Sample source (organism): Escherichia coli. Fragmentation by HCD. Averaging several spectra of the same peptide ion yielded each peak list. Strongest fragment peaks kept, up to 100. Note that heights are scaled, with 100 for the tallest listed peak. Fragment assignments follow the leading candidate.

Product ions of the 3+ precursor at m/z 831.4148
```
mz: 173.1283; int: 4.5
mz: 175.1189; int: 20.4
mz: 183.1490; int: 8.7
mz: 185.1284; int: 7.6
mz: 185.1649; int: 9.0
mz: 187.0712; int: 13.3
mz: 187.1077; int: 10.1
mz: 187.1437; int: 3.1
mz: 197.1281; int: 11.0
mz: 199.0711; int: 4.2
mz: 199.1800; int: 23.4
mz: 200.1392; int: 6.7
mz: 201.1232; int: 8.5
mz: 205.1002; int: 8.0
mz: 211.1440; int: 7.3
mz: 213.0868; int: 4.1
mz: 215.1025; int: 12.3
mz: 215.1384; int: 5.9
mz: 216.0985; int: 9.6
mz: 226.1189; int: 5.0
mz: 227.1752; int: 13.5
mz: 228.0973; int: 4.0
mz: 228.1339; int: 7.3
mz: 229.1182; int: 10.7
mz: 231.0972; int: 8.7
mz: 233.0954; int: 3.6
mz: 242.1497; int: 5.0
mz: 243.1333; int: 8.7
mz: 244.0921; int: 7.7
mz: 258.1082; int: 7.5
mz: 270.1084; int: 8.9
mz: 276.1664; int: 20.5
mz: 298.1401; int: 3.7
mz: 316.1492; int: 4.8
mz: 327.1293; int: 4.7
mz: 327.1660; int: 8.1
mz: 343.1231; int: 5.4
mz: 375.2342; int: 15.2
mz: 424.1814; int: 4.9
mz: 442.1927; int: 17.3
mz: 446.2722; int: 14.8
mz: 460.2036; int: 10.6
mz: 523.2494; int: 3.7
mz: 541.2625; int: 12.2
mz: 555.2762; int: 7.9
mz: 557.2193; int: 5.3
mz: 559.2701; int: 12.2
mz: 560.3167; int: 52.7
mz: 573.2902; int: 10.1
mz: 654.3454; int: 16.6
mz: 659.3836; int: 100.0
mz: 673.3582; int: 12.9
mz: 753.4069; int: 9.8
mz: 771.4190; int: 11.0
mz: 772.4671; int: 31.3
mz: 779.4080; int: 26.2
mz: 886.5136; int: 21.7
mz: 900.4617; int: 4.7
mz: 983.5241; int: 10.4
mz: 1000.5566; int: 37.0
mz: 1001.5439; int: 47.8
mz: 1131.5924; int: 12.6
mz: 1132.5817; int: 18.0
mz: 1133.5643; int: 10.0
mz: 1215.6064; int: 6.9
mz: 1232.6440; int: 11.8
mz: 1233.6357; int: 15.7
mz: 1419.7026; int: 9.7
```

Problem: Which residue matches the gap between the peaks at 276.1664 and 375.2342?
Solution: Measured gap 99.0678 versus residue mass 99.0684: a match to valine (V).

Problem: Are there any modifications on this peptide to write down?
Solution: Modified: yes (oxidation on M15).

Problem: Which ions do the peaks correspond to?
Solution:
  175.1189 y1+
  276.1664 y2+
  375.2342 y3+
  446.2722 y4+
  560.3167 y5+
  659.3836 y6+
  772.4671 y7+
  886.5136 y8+
  1000.5566 y9+
  215.1025 b2+
  316.1492 b3+
  460.2036 b5+
  559.2701 b6+
  771.4190 b8+
  900.4617 b9+
  983.5241 y9-NH3+
  298.1401 b3-H2O+
  442.1927 b5-H2O+
  541.2625 b6-H2O+
  654.3454 b7-H2O+
  753.4069 b8-H2O+
  187.1077 a2+
  173.1283 int. VT-CO
  187.0712 int. GE
  200.1392 int. NI-CO
  201.1232 int. VT
  213.0868 int. ET-H2O
  216.0985 int. SAG
  228.1339 int. NI
  229.1182 int. VE
  231.0972 int. ET
  258.1082 int. AGE

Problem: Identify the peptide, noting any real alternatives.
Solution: VDTGSVLVESAGETM[Oxidation]NNIVNAVTR
Certainty: almost certain

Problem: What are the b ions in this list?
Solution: b2, b3, b5, b6, b8 and b9.

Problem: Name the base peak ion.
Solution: The m/z 659.3836 peak is y6+, meaning the last 6 residues (VNAVTR), charge 1+.

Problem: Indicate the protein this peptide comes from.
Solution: Methyl-accepting chemotaxis protein II (tar, P07017), residues 426 to 449.

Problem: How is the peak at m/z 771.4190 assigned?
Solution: The ion observed at m/z 771.4190 is b8+. It represents the first 8 residues (VDTGSVLV), charge 1+.